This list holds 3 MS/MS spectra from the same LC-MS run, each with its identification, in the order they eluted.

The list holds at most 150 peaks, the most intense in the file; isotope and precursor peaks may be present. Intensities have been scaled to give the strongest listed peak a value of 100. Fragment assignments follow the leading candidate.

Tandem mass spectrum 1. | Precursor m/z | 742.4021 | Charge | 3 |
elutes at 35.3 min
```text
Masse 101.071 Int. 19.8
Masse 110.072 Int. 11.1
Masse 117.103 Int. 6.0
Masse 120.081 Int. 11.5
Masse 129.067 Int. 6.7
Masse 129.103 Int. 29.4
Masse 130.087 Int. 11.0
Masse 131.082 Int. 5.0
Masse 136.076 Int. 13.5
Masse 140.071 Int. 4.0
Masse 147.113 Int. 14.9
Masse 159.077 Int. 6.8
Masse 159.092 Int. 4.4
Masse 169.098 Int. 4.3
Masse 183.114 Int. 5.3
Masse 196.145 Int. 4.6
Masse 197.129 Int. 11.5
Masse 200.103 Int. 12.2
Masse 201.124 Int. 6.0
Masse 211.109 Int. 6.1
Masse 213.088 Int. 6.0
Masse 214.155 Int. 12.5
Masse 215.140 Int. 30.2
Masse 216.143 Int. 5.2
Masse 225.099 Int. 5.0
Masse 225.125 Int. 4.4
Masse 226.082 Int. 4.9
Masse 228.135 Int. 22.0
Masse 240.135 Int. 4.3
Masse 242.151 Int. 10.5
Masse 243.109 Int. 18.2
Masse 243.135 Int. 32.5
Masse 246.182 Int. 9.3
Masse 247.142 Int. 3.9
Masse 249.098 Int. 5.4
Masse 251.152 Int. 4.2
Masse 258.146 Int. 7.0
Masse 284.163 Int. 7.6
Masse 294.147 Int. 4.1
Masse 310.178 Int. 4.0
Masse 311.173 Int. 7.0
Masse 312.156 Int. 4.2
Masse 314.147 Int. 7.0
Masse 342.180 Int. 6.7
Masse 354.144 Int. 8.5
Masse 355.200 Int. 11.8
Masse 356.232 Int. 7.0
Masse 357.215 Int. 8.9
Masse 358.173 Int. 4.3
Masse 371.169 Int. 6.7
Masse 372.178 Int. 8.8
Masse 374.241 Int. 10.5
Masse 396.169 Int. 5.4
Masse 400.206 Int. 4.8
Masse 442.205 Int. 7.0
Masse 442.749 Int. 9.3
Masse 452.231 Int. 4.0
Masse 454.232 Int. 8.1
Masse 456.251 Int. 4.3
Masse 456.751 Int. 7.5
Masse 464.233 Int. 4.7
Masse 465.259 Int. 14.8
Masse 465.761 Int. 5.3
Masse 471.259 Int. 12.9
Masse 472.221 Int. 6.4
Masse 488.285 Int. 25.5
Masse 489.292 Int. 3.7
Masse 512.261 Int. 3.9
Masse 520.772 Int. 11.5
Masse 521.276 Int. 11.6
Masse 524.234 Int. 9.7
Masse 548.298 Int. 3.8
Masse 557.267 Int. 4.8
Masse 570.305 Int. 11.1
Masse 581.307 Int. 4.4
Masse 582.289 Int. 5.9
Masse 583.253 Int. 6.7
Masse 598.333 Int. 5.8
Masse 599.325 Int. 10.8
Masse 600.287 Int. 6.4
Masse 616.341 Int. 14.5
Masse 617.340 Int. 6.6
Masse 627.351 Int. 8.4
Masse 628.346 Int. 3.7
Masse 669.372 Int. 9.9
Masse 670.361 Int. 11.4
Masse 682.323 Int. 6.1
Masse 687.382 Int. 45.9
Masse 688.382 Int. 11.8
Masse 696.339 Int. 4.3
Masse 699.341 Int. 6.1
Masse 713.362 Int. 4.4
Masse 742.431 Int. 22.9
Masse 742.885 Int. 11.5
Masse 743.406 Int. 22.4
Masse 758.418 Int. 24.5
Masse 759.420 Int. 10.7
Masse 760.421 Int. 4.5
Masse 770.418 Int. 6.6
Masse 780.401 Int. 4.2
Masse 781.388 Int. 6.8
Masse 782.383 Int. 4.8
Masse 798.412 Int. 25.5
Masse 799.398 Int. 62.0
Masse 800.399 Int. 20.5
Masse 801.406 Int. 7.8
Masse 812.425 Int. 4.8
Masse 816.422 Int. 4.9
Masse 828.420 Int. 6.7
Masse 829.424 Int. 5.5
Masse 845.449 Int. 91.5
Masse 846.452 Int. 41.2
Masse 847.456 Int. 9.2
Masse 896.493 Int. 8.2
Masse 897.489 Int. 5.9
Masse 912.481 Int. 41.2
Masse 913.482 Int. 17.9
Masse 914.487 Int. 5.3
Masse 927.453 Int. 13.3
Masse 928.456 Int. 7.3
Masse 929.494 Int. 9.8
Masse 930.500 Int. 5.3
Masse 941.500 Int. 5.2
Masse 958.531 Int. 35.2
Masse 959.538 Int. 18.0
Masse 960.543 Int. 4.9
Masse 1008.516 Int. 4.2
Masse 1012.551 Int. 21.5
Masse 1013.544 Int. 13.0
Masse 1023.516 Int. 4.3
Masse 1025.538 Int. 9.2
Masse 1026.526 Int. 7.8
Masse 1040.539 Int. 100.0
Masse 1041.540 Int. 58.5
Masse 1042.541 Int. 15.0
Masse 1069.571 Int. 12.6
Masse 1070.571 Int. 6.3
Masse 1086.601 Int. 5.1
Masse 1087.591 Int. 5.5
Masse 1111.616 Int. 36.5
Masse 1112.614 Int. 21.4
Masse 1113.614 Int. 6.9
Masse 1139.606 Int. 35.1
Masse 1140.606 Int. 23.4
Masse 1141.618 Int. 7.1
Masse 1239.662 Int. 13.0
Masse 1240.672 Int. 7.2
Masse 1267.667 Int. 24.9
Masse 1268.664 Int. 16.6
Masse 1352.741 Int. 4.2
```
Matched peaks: y1 +K at 147.113; y2 +V at 246.182; y3 +Q at 374.241; y4 +N at 488.285; y5 +Q at 616.341; y6 +A at 687.382; y7 +A at 758.418; y8 +S at 845.449; y9 +I at 958.531; y10 +Q at 1086.601; b2 +LE at 243.135; b3 +E at 372.178; b5 +VR at 627.351; b7 +GD at 799.398; b7^2 at 400.206; b8 +L at 912.481; b8^2 at 456.751; b9 +Q at 1040.539; b9^2 at 520.772; b10 +V at 1139.606; b10^2 at 570.305; b11 +Q at 1267.667; y1-H2O at 129.103; y1-NH3 at 130.087; y3-H2O at 356.232; y3-NH3 at 357.215; y4-NH3 at 471.259; y5-NH3 at 599.325; y6-NH3 at 670.361; y8-NH3 at 828.420; y9-NH3 at 941.500; y10-NH3 at 1069.571; b2-H2O at 225.125; b7-H2O at 781.388; b9-NH3 at 1023.516; b9-NH3^2 at 512.261; a2 at 215.140; a9 at 1012.551; a10 at 1111.616; int. SA-CO at 131.082; int. SA at 159.077; int. IS-H2O at 183.114; int. AQ at 200.103; int. IS at 201.124; int. LQ-CO at 214.155; int. QV at 228.135; int. LQ at 242.151; int. QN at 243.109; int. AQN at 314.147; int. NQV at 342.180; int. SAAQ at 358.173; int. QNQ at 371.169; int. AQNQ at 442.205; immonium Q at 101.071; a2 iso1 at 216.143; y4 iso1 at 489.292; b9^2 iso1 at 521.276; y5 iso1 at 617.340; y6 iso1 at 688.382; y7 iso1 at 759.420; y7 iso2 at 760.421; b7 iso1 at 800.399; b7 iso2 at 801.406; y8-NH3 iso1 at 829.424; y8 iso1 at 846.452; y8 iso2 at 847.456; b8 iso1 at 913.482; b8 iso2 at 914.487; y9 iso1 at 959.538; y9 iso2 at 960.543; b9 iso1 at 1041.540; b9 iso2 at 1042.541; y10-NH3 iso1 at 1070.571; a10 iso1 at 1112.614; a10 iso2 at 1113.614; b10 iso1 at 1140.606; b10 iso2 at 1141.618; b11 iso1 at 1268.664
Putative peptide: LEEVRGDLQVQISAAQNQVK
Certainty: 0.99
Chemical formula: C94H161N29O33 | Cleavages seen: 16 of 19 | Neutral mass: 2224.184 Da

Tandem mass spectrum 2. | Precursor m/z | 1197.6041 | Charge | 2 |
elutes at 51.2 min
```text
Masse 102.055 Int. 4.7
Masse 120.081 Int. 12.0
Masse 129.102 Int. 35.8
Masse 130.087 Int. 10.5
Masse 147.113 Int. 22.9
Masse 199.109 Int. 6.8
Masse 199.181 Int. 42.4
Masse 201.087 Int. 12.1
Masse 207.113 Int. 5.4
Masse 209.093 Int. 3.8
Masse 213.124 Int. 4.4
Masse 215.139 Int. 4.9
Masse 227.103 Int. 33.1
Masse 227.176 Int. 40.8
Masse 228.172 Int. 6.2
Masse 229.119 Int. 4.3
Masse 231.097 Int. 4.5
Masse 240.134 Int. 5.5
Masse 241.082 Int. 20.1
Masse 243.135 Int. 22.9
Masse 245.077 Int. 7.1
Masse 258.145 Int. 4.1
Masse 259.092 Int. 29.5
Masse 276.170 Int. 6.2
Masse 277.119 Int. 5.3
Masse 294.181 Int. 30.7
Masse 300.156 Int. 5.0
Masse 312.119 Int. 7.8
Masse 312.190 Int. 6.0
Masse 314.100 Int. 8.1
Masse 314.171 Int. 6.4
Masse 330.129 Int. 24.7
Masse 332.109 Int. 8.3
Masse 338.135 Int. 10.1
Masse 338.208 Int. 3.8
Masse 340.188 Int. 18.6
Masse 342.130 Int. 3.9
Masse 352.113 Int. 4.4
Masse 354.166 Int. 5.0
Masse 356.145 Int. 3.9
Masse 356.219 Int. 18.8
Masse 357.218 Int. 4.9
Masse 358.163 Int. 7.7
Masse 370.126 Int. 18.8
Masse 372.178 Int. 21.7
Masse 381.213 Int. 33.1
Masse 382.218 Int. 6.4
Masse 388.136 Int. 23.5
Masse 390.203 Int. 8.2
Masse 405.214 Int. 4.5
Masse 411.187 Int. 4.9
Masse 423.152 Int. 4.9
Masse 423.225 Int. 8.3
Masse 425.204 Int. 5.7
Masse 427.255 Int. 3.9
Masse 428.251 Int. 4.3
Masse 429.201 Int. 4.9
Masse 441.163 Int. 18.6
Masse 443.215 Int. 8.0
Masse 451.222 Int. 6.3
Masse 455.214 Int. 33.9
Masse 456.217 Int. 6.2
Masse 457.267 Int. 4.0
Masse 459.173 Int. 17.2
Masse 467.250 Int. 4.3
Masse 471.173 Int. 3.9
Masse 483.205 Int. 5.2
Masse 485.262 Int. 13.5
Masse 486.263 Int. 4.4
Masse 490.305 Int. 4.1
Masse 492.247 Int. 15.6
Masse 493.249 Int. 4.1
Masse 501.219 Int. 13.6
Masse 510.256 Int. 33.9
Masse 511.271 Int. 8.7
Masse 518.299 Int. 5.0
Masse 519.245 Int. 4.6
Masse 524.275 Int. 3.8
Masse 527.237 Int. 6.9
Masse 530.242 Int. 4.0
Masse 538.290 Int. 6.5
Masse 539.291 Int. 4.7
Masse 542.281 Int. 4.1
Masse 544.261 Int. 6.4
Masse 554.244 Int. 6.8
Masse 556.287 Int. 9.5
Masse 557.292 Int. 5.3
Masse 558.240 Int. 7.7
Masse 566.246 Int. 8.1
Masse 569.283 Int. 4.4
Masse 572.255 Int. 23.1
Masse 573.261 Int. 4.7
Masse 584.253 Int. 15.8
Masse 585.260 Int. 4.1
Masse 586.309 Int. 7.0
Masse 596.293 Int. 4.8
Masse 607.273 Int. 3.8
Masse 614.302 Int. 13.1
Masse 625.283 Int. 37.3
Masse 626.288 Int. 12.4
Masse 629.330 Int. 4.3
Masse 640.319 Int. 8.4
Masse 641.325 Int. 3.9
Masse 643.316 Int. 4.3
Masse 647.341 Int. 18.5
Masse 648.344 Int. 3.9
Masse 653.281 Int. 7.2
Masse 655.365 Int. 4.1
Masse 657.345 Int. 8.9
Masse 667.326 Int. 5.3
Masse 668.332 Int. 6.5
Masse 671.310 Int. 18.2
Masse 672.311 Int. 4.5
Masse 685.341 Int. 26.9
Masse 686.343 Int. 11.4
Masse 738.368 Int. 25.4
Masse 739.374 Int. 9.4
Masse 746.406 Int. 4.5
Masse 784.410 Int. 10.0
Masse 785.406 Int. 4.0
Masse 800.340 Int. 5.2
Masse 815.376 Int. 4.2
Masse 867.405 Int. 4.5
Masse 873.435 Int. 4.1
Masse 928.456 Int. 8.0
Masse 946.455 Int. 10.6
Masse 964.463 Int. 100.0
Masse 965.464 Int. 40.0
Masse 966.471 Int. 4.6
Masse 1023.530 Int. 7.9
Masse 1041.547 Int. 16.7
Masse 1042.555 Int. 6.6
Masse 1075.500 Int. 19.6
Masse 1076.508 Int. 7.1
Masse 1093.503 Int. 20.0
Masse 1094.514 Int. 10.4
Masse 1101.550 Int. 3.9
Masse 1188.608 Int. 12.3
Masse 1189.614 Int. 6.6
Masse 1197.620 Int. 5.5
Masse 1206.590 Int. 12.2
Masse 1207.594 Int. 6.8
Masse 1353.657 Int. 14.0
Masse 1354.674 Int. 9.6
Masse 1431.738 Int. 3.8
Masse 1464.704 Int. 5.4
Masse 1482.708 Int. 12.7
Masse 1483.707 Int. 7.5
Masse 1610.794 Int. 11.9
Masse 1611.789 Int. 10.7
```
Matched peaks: y1 +K at 147.113; y2 +F at 294.181; y3 +S at 381.213; y4 +E at 510.256; y5 +D at 625.283; y6 +I at 738.368; y7 +E at 867.405; y8 +P at 964.463; y9 +E at 1093.503; y10 +I at 1206.590; y11 +F at 1353.657; y12 +E at 1482.708; y13 +K at 1610.794; b2 +LL at 227.176; b3 +E at 356.219; b4 +E at 485.262; b5 +E at 614.302; b6 +A at 685.341; b7 +V at 784.410; b9 +KE at 1041.547; b10 +F at 1188.608; y1-H2O at 129.102; y1-NH3 at 130.087; y2-H2O at 276.170; y4-H2O at 492.247; y5-H2O at 607.273; y8-H2O at 946.455; y9-H2O at 1075.500; y11-H2O^2 at 668.332; b3-H2O at 338.208; b4-H2O at 467.250; b5-H2O at 596.293; b6-H2O at 667.326; b9-H2O at 1023.530; a2 at 199.181; a4 at 457.267; a5 at 586.309; a6 at 657.345; int. EP-CO at 199.109; int. EA at 201.087; int. EP-H2O at 209.093; int. LE-CO at 215.139; int. EP at 227.103; int. VK at 228.172; int. ID at 229.119; int. EE-CO at 231.097; int. KE-H2O at 240.134; int. EE-H2O at 241.082; int. LE at 243.135; int. DE at 245.077; int. KE at 258.145; int. EE at 259.092; int. EF at 277.119; int. EAV at 300.156; int. EEA-H2O at 312.119; int. DES-H2O at 314.100; int. EEA at 330.129; int. DES at 332.109; int. EPE-H2O at 338.135; int. IEP at 340.188; int. LEE-H2O at 354.166; int. EPE at 356.145; int. EID at 358.163; int. EEE-H2O at 370.126; int. LEE at 372.178; int. EEE at 388.136; int. EFI at 390.203; int. KEF at 405.214; int. EAVK at 428.251; int. EEAV at 429.201; int. PEID at 455.214; int. EEEA at 459.173; int. LEEE at 501.219; int. KEFI at 518.299; int. EFIE at 519.245; int. PEIDE at 584.253; immonium E at 102.055; immonium F at 120.081; y3 iso1 at 382.218; int. PEID iso1 at 456.217; b4 iso1 at 486.263; y4-H2O iso1 at 493.249; int. PEIDE iso1 at 585.260; y5 iso1 at 626.288; b6 iso1 at 686.343; y6 iso1 at 739.374; y8 iso1 at 965.464; y8 iso2 at 966.471; b9 iso1 at 1042.555; y9-H2O iso1 at 1076.508; y9 iso1 at 1094.514; b10 iso1 at 1189.614; y10 iso1 at 1207.594; y12 iso1 at 1483.707; y13 iso1 at 1611.789
Putative peptide: LLEEEAVKEFIEPEIDESFK
Certainty: 0.99
Chemical formula: C109H168N22O38 | Cleavages seen: 18 of 19 | Neutral mass: 2393.194 Da

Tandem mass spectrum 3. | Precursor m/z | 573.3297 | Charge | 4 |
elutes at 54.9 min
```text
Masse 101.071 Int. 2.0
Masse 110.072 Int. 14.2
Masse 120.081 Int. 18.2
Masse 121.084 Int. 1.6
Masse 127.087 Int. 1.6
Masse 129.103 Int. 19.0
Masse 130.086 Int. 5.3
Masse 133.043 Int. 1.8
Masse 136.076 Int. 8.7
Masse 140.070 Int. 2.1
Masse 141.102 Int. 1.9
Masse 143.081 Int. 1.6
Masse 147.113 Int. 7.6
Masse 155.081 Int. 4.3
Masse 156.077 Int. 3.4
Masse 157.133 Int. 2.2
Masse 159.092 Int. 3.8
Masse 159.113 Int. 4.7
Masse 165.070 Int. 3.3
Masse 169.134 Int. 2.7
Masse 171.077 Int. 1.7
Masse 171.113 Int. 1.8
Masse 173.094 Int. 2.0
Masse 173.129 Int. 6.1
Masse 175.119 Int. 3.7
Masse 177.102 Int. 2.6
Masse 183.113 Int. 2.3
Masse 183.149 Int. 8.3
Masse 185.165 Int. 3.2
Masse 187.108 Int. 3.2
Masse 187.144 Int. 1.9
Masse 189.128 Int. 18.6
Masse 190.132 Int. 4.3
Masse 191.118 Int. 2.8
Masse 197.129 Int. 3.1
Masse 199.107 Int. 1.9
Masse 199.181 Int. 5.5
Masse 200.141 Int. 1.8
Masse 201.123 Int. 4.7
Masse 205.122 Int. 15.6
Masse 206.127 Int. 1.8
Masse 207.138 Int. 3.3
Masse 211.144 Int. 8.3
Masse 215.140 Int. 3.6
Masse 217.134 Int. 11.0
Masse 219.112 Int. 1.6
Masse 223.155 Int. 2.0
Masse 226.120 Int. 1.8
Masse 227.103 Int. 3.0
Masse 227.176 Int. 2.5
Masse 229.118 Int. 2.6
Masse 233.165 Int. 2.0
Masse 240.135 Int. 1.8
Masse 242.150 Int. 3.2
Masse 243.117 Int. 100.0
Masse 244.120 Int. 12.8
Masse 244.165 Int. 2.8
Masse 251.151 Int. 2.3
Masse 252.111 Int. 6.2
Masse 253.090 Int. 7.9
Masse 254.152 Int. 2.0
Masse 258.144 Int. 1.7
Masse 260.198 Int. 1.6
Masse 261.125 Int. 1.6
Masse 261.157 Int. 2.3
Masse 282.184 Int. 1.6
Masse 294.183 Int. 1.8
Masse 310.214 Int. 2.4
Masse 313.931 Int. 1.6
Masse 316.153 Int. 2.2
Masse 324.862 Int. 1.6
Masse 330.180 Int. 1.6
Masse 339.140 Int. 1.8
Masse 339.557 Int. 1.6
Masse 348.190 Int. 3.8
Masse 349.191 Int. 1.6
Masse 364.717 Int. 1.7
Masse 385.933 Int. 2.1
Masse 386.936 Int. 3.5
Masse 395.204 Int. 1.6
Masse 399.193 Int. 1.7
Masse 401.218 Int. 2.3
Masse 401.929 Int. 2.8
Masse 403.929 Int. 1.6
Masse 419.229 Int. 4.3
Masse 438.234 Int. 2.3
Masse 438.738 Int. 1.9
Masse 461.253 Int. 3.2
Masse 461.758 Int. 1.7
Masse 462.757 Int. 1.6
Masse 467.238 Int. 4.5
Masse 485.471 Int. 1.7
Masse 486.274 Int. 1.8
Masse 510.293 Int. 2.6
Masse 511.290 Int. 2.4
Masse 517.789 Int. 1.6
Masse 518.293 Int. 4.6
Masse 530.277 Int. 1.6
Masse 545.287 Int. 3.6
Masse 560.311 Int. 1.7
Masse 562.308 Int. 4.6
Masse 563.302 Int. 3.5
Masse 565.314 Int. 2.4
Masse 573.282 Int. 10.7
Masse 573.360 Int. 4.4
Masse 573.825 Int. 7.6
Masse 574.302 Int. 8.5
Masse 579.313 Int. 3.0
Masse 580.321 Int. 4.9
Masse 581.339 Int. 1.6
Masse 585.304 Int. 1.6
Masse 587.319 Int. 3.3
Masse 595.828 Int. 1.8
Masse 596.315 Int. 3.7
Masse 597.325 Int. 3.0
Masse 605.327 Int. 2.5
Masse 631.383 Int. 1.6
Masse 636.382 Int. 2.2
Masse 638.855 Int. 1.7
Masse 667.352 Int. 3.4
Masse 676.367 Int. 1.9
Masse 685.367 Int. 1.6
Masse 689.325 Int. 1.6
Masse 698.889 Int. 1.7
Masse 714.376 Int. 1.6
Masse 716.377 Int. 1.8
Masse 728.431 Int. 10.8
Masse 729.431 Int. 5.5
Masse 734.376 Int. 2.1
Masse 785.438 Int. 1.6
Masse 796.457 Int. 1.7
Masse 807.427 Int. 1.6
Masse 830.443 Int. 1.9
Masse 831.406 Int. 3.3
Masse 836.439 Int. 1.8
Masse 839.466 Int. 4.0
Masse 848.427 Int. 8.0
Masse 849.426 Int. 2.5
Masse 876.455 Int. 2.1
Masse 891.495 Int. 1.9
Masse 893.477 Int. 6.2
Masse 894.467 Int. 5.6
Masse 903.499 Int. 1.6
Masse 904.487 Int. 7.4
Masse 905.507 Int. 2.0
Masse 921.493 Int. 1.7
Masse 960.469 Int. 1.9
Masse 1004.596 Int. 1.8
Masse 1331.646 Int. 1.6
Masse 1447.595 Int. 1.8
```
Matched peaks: y1 +K at 147.113; y2 +N at 261.157; y3 +S at 348.190; y4 +A at 419.229; y5 +V at 518.293; y6 +L at 631.383; y7 +P at 728.431; y7^2 at 364.717; b7 at 921.493; b7^2 at 461.253; y1-H2O at 129.103; y1-NH3 at 130.086; y3-H2O at 330.180; y4-H2O at 401.218; y8-NH3 at 839.466; b5-NH3 at 676.367; b7-H2O at 903.499; b10-H2O^2 at 595.828; b10-NH3^2 at 596.315; immonium Q at 101.071; immonium H at 110.072; immonium W at 159.092; y3 iso1 at 349.191; b7^2 iso1 at 461.758; y7 iso1 at 729.431
Putative peptide: HKWIQIDVTSLLQPLVASNK
Certainty: 0.90
Chemical formula: C105H172N28O29 | Cleavages seen: 8 of 19 | Neutral mass: 2289.290 Da

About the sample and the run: Sample details: run type: standard. Ion dissociation was performed by HCD. Source: synthetic peptides.